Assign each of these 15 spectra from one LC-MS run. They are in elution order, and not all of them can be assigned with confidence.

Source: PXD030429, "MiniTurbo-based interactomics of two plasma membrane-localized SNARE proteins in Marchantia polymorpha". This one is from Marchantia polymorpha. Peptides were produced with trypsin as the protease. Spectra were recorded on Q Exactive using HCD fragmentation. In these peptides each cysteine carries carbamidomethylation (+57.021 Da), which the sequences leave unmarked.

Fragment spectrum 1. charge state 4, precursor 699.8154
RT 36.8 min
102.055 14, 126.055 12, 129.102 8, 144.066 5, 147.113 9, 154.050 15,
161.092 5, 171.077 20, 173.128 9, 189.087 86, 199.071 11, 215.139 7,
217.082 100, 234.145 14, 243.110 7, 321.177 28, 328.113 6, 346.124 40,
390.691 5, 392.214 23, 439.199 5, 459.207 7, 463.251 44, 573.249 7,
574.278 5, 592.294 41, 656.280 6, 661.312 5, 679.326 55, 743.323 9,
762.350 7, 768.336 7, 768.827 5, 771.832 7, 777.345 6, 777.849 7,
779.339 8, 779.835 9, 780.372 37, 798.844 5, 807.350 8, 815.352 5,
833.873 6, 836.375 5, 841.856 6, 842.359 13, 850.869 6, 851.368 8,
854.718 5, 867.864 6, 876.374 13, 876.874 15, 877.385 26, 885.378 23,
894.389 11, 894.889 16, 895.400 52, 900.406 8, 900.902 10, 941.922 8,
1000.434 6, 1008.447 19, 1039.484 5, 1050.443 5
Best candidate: SEELNQGSGPHHPGDASSLDTSEAASSK selected as M+1
Probability correct: 99%
Theoretical neutral mass: 2794.2278 Da
Ion assignments: E immonium = 102.055, y1-H2O = 129.102, y1 = 147.113, y3++ = 161.092, a2 = 189.087, b2-H2O = 199.071, b2 = 217.082, y2 = 234.145, int. NQ = 243.110, y3 = 321.177, b3-H2O = 328.113, b3 = 346.124, y8++ = 390.691, y4 = 392.214, y9-H2O++ = 439.199, b4 = 459.207, y5 = 463.251, b5 = 573.249, y6-H2O = 574.278, y6 = 592.294, y7-H2O = 661.312, y7 = 679.326, b15++ = 771.832, y8 = 780.372, b16-NH3++ = 798.844, b16++ = 807.350, b17-H2O++ = 841.856, b17-NH3++ = 842.359, b17++ = 850.869, b17++ isotope = 851.368, y9-H2O = 877.385, b18-H2O++ = 885.378, b18++ = 894.389, b18++ isotope = 894.889, y9 = 895.400, b19-H2O++ = 941.922, b20++ = 1008.447, b21-NH3++ = 1050.443

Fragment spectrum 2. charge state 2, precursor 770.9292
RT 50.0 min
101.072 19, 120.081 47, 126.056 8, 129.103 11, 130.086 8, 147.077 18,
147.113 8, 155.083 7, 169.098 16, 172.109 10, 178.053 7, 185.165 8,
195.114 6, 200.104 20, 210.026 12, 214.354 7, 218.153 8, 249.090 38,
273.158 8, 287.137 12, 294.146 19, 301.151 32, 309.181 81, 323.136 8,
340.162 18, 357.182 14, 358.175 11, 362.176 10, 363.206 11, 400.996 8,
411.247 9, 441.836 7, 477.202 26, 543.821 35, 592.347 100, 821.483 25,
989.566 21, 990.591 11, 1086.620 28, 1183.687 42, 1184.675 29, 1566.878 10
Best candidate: QASAPPPAPGPPAAIAK
Probability correct: 99%
Theoretical neutral mass: 1539.8409 Da
Error: +1.9 ppm
Ion assignments: a1 = 101.072, y1-H2O = 129.103, y1-NH3 = 130.086, y1 = 147.113, int. PG = 155.083, int. AP = 169.098, a2 = 172.109, int. PP = 195.114, b2 = 200.104, y2 = 218.153, b3 = 287.137, b4-H2O = 340.162, b4 = 358.175, int. APPP = 363.206, y9++ = 411.247, y12++ = 543.821, y13++ = 592.347, y9 = 821.483, y11 = 989.566, y12 = 1086.620, y13 = 1183.687

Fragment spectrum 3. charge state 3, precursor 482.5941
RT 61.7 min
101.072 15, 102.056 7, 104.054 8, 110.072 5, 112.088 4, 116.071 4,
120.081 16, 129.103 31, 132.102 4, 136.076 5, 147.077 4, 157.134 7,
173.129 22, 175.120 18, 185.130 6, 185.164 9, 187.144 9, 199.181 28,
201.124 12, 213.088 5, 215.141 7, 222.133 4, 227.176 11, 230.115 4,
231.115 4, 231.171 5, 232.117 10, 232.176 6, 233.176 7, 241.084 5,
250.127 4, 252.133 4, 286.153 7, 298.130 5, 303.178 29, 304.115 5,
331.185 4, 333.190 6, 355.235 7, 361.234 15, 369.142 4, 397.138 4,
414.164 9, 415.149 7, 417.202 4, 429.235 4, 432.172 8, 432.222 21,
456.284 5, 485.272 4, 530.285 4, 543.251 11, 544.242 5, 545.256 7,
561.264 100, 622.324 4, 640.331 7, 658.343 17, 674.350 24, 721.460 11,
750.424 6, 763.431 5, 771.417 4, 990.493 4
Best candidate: LIQTSDLIEEQR selected as M+1
Probability correct: 99%
Theoretical neutral mass: 1443.7569 Da
Source protein: PPIase cyclophilin-type domain-containing protein (Mp_5g15470, A0AAF6BIN9)
Ion assignments: Q immonium = 101.072, E immonium = 102.056, R-NH3 immonium = 112.088, y1 = 175.120, a2 = 199.181, b2 = 227.176, int. QT = 230.115, y2-NH3 = 286.153, y2 = 303.178, int. TSD = 304.115, b3 = 355.235, int. TSDL = 417.202, int. SDLI = 429.235, int. QTSD = 432.172, y3 = 432.222, b4 = 456.284, y4-H2O = 543.251, y4-NH3 = 544.242, y4 = 561.264, b6-H2O = 640.331, b6 = 658.343, y5 = 674.350

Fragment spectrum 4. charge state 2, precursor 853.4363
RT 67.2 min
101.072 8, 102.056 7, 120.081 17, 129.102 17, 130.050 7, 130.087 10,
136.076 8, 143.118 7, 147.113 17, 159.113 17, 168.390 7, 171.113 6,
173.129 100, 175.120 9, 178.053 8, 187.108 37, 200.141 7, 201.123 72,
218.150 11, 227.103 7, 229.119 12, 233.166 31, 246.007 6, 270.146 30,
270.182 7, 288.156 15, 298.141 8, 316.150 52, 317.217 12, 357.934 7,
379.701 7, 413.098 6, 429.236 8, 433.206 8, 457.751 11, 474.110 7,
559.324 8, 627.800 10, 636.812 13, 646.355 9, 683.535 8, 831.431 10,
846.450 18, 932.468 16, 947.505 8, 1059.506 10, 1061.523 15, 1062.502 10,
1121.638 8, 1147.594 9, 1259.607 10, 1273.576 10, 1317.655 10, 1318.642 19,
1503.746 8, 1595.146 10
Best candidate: TVSVDDQLTEEAVVAK selected as M+2
Probability correct: 60%
Could also be: TVSVDDQ(deam)LTEEAVVAK selected as M+1 (25%)
A deamidated peptide is hard to tell from a heavier isotope of the unmodified one.
Ion assignments, assuming the first: Q immonium = 101.072, E immonium = 102.056, y1-H2O = 129.102, y1-NH3 = 130.087, y1 = 147.113, a2 = 173.129, y2-H2O = 200.141, b2 = 201.123, y2 = 218.150, b3-H2O = 270.146, int. AVV = 270.182, b3 = 288.156, y3 = 317.217, y8 = 846.450, y12 = 1317.655, y14 = 1503.746

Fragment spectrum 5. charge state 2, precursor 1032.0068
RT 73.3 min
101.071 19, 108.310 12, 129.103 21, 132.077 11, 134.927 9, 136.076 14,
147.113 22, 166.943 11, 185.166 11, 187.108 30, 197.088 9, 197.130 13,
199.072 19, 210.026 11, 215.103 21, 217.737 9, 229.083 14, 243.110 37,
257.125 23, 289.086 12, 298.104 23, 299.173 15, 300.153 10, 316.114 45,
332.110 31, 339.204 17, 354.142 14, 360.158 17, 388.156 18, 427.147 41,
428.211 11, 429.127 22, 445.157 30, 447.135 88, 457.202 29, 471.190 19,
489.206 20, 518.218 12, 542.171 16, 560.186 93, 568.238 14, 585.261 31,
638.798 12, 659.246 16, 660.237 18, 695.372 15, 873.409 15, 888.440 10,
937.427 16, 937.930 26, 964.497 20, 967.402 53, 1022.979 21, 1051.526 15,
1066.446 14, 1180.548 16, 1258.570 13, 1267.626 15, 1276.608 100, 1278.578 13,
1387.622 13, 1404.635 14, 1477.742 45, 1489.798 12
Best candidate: DVNQQPLSESPTAGFGLSSK selected as M+1
Probability correct: 85%
Theoretical neutral mass: 2061.0015 Da
Ion assignments: Q immonium = 101.071, y1-H2O = 129.103, y1 = 147.113, a2 = 187.108, b2 = 215.103, int. QPL = 339.204, b4 = 457.202, b5-NH3 = 568.238, b5 = 585.261, y7 = 695.372, y10 = 964.497, p-NH3++ = 1022.979, y11 = 1051.526, y13 = 1267.626, b12-H2O = 1278.578, y15 = 1477.742

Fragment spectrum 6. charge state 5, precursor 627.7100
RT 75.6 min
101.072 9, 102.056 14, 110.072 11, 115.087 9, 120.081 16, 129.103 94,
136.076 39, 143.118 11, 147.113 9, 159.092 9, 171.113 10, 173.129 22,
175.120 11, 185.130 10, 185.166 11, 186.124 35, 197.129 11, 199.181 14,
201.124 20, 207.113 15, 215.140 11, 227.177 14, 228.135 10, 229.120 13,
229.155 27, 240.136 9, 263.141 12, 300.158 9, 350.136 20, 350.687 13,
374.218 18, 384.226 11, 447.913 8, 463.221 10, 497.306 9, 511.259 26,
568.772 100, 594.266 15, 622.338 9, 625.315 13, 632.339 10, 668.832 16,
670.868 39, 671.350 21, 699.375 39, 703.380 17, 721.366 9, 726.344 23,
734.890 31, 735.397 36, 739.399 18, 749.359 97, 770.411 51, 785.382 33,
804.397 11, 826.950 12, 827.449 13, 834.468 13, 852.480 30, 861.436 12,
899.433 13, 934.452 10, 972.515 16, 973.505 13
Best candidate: YADLLEKHNDELGALDSIDSGKPYDQAR selected as M+1
Probability correct: 90%
Theoretical neutral mass: 3132.5000 Da
Source protein: Aldehyde dehydrogenase domain-containing protein (AXG93_3825s1230, A0A176W9A7)
Ion assignments: Q immonium = 101.072, E immonium = 102.056, H immonium = 110.072, Y immonium = 136.076, y1 = 175.120, a2 = 207.113, int. ADL = 300.158, b3 = 350.136, y3 = 374.218, b4 = 463.221, y9++ = 511.259, y10++ = 568.772, y11++ = 625.315, y12++ = 668.832, y13++ = 726.344, y6 = 749.359, b14++ = 785.382, b16++ = 899.433

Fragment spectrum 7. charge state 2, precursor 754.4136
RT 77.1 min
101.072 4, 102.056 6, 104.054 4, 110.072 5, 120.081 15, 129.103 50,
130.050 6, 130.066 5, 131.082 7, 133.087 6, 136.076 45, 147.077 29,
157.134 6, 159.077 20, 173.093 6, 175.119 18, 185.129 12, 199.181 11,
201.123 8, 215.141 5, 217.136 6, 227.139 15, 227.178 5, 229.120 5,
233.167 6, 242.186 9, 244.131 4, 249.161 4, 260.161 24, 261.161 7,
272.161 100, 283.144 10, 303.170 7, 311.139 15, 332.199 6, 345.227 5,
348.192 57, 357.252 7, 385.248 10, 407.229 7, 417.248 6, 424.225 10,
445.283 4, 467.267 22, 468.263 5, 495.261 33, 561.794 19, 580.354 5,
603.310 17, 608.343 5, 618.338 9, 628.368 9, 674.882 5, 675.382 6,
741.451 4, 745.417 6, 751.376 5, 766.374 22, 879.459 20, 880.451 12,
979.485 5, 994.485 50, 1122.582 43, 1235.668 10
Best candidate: SALIKDLYGEIER selected as M+1
Probability correct: 99%
Theoretical neutral mass: 1505.8090 Da
Source protein: Kinesin motor domain-containing protein (AXG93_4413s1040, A0A176W369)
Ion assignments: E immonium = 102.056, a2 = 131.082, Y immonium = 136.076, int. AL-CO = 157.134, b2 = 159.077, y1 = 175.119, int. AL = 185.129, int. LI-CO = 199.181, int. DL-CO = 201.123, int. LI = 227.178, int. DL = 229.120, int. IK = 242.186, int. KD = 244.131, b3 = 272.161, a4 = 357.252, b4 = 385.248, y3 = 417.248, y9++ = 561.794, y5 = 603.310, y10++ = 618.338, b6 = 628.368, y11++ = 674.882, y11++ isotope = 675.382, b7 = 741.451, y6 = 766.374, y7 = 879.459, y8 = 994.485, y9 = 1122.582, y10 = 1235.668

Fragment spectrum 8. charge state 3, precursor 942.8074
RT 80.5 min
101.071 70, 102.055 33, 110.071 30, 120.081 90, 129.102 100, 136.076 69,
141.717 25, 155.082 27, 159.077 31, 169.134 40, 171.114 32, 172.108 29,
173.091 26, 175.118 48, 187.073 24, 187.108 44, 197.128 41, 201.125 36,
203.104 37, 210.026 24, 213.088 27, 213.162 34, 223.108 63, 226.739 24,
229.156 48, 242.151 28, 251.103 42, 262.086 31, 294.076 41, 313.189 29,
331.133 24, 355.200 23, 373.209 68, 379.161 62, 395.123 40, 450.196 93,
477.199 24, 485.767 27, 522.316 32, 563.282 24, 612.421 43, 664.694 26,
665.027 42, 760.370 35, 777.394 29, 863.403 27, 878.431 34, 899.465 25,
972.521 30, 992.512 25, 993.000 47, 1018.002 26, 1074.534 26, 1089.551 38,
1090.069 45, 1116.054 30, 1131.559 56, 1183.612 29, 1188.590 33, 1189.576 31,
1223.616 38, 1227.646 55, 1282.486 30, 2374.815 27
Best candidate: SYQAIYDTPSVKEDPSNWMPVLRK selected as M+2
Probability correct: 90%
Theoretical neutral mass: 2823.3902 Da
Ion assignments: Q immonium = 101.071, E immonium = 102.055, y1-H2O = 129.102, Y immonium = 136.076, a2 = 223.108, b2 = 251.103, b3 = 379.161, b4 = 450.196, int. YDTP = 477.199, b5 = 563.282, y5 = 612.421, y17++ = 992.512, y19++ = 1131.559, y21++ = 1223.616, y10 = 1227.646

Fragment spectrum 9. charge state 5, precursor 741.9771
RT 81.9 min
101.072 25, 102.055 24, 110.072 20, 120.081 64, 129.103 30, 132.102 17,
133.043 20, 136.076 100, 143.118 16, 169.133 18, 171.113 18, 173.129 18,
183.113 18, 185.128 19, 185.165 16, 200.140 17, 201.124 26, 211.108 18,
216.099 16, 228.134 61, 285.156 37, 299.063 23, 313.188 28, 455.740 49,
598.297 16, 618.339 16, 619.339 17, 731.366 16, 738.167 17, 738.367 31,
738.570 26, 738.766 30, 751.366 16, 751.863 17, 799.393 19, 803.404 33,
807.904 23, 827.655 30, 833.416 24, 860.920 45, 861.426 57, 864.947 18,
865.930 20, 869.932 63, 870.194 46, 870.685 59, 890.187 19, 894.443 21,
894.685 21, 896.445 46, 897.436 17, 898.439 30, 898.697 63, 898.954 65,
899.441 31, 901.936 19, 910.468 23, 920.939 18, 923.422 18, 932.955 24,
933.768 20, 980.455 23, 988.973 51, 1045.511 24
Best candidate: no peptide assigned

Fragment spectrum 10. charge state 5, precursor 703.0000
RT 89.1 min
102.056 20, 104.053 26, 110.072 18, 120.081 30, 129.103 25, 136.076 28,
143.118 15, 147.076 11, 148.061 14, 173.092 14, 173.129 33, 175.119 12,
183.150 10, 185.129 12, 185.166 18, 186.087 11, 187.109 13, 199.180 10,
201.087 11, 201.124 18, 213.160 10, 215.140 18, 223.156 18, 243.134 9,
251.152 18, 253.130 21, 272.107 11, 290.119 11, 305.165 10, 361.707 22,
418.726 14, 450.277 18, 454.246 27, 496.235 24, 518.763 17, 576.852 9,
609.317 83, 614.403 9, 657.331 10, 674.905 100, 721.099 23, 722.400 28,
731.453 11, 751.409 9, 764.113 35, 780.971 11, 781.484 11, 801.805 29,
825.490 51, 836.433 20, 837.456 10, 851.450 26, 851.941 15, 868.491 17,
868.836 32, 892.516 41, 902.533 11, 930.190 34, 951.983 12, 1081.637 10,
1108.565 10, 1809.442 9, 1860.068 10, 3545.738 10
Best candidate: HIMNLLNAEALEAASKDKVIPVLRPGDVVQLR selected as M+1
Probability correct: 99%
Theoretical neutral mass: 3508.9552 Da
Ion assignments: E immonium = 102.056, M immonium = 104.053, H immonium = 110.072, int. AE-CO = 173.092, y1 = 175.119, int. AL = 185.129, int. VI-CO = 185.166, int. NA = 186.087, int. AE = 201.087, int. VI = 213.160, int. LE-CO = 215.140, a2 = 223.156, int. LE = 243.134, b2 = 251.152, b5++ = 305.165, b6++ = 361.707, b7++ = 418.726, y12+++ = 450.277, b8++ = 454.246, b4 = 496.235, b9++ = 518.763, y10++ = 576.852, b5 = 609.317, y5 = 614.403, y12++ = 674.905, y20+++ = 721.099, b6 = 722.400, y13++ = 731.453, y21+++ = 764.113, y14++ = 780.971, y22+++ = 801.805, y23+++ = 825.490, b7 = 836.433, y24+++ = 868.491, y16++ = 902.533, y26+++ = 930.190

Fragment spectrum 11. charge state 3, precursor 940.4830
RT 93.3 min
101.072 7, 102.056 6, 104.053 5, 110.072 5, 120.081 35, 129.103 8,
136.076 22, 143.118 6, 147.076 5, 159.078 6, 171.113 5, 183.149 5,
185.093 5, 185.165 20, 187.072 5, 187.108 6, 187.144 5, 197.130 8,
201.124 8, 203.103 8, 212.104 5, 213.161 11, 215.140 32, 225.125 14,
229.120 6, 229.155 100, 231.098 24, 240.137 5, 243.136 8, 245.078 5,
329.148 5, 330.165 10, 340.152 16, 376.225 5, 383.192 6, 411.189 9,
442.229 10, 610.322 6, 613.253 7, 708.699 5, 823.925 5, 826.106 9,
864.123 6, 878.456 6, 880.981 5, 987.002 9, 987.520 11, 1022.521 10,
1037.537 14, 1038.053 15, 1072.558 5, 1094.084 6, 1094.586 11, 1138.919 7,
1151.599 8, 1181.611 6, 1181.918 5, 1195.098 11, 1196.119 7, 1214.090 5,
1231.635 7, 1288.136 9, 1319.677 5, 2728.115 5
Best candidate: EIDASDLTSLQAVMNVDEERLVLEK selected as M+2
Probability correct: 60%
Ion assignments: Q immonium = 101.072, a1 = 102.056, M immonium = 104.053, y1-H2O = 129.103, a2 = 215.140, b2-H2O = 225.125, b2 = 243.136, a3 = 330.165, b3-H2O = 340.152, b4-H2O = 411.189, b6-H2O = 613.253, y15-NH3++ = 878.456, y17++ = 987.002, y18++ = 1037.537, y19++ = 1094.084, y19++ isotope = 1094.586, y20++ = 1151.599, y21++ = 1195.098, y23++ = 1288.136

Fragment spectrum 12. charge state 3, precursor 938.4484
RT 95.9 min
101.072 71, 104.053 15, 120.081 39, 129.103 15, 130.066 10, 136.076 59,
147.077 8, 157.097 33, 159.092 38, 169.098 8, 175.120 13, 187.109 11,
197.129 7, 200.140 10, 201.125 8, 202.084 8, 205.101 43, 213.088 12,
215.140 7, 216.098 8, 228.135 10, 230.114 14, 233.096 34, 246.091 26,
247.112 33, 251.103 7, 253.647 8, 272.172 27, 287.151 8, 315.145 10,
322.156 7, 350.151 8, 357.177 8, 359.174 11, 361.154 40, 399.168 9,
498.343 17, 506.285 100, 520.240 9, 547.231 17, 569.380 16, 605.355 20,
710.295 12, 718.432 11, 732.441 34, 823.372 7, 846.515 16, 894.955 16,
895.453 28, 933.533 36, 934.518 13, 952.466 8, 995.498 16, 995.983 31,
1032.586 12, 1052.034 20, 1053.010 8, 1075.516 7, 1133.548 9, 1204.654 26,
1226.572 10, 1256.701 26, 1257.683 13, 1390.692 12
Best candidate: TMQWYISNPDWWGDVSGALVPHPR selected as M+1
Probability correct: 98%
Theoretical neutral mass: 2811.3228 Da
Source protein: UDP-glucose 4,6-dehydratase (AXG93_4666s1170, A0A176W4M3)
Ion assignments: Q immonium = 101.072, M immonium = 104.053, Y immonium = 136.076, W immonium = 159.092, int. VS-H2O = 169.098, y1 = 175.120, int. VS = 187.109, int. VP = 197.129, int. IS = 201.125, int. SN = 202.084, a2 = 205.101, int. PD = 213.088, int. SGA = 216.098, b2 = 233.096, y4++ = 253.647, y2 = 272.172, int. QW-CO = 287.151, int. QW = 315.145, int. WY-CO = 322.156, int. WY = 350.151, b3 = 361.154, int. PDW = 399.168, y4 = 506.285, b4 = 547.231, y5 = 605.355, b5 = 710.295, y6 = 718.432, b6 = 823.372, y16++ = 894.955, y16++ isotope = 895.453, y9 = 933.533, y18++ = 995.498, y10 = 1032.586, y19++ = 1052.034, y20++ = 1133.548, y12 = 1204.654, y21++ = 1226.572

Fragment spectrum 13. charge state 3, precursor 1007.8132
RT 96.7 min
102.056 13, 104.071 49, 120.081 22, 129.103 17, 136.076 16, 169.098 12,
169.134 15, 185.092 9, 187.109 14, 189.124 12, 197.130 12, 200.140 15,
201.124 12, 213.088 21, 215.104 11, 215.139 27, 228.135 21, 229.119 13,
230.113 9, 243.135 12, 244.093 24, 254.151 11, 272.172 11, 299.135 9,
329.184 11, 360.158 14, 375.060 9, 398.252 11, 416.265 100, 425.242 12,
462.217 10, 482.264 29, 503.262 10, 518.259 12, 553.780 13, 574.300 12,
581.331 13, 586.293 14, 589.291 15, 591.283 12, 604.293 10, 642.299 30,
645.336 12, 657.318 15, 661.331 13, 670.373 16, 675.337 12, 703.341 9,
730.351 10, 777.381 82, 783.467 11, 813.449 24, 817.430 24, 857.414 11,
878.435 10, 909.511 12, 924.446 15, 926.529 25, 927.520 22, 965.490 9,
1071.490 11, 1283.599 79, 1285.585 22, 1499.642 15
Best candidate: SSSLSAAAFAAAAASSAVSEPDFFPSFDSPK selected as M+1
Probability correct: 60%
Ion assignments: E immonium = 102.056, F immonium = 120.081, y1-H2O = 129.103, y4-NH3++ = 215.104, int. SAA = 230.113, b3-H2O = 244.093, int. PDF = 360.158, b5 = 462.217, b7-H2O = 586.293, b7 = 604.293, y11++ = 642.299, b8-H2O = 657.318, b8 = 675.337, y7 = 777.381, y8 = 924.446, y11 = 1283.599, y13 = 1499.642

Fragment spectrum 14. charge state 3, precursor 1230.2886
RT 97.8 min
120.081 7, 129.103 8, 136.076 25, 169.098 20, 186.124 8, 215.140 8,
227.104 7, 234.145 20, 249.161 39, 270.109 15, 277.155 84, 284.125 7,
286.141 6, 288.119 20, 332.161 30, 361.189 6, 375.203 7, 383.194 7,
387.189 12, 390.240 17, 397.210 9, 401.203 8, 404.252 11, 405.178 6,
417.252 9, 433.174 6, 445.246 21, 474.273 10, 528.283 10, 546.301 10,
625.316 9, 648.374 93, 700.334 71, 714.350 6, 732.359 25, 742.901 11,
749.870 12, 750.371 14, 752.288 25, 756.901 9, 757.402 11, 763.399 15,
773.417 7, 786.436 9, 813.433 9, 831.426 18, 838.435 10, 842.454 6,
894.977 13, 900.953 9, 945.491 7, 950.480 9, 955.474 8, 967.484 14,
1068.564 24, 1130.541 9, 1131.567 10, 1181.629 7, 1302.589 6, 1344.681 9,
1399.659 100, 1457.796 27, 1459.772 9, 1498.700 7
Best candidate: IYLPEGLLDKSDIPAYLTGEVPGDYGFDPFGLSK selected as M+2
Probability correct: 90%
Theoretical neutral mass: 3685.8443 Da
Source protein: Chlorophyll a-b binding protein, chloroplastic (AXG93_3036s1330, A0A176WA68)
Ion assignments: F immonium = 120.081, y1-H2O = 129.103, Y immonium = 136.076, int. PA = 169.098, int. LT = 215.140, int. PE = 227.104, y2 = 234.145, a2 = 249.161, int. PGD = 270.109, b2 = 277.155, int. PEG = 284.125, int. GEV = 286.141, int. TGE = 288.119, int. PAY = 332.161, int. GEVP = 383.194, int. TGEV = 387.189, b3 = 390.240, int. LPEG = 397.210, int. LTGE = 401.203, y4 = 404.252, int. PGDY = 433.174, int. IPAY = 445.246, int. PEGLLD = 625.316, y6 = 648.374, y13++ = 700.334, y14++ = 749.870, y14++ isotope = 750.371, y7 = 763.399, b7 = 786.436, b15++ = 813.433, b16++ = 894.977, y9-NH3 = 950.480, y9 = 967.484, y10 = 1130.541, y12 = 1302.589, b12 = 1344.681, y13 = 1399.659, b13 = 1457.796, y14 = 1498.700

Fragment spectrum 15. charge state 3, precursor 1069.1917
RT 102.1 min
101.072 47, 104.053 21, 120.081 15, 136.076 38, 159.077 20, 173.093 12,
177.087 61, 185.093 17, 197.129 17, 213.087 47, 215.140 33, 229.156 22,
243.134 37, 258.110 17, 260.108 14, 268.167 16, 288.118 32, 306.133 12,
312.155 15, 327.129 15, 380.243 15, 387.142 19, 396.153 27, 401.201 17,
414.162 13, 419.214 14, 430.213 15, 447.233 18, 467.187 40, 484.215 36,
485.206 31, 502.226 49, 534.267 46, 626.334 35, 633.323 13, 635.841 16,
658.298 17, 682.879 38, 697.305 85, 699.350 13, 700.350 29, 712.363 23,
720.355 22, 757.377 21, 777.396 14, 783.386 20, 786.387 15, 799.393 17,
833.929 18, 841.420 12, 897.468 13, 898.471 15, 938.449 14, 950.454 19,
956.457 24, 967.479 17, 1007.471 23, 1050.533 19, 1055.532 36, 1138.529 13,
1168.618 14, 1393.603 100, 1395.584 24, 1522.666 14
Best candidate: ESLQEAVQAVITILGMQPCEGTESVSSNAR selected as M+1
Probability correct: 90%
Theoretical neutral mass: 3203.5438 Da
Source protein: Coatomer subunit gamma (AXG93_2839s1150, A0A176VDS9)
Ion assignments: Q immonium = 101.072, M immonium = 104.053, int. EGT = 288.118, b3-H2O = 312.155, int. LGMQ = 430.213, y4 = 447.233, y5 = 534.267, y6 = 633.323, b6 = 658.298, y13++ = 697.305, y7 = 720.355, b7 = 757.377, b9-H2O = 938.449, y9 = 950.454, b9 = 956.457, y10 = 1007.471, b10 = 1055.532, b11 = 1168.618, y13 = 1393.603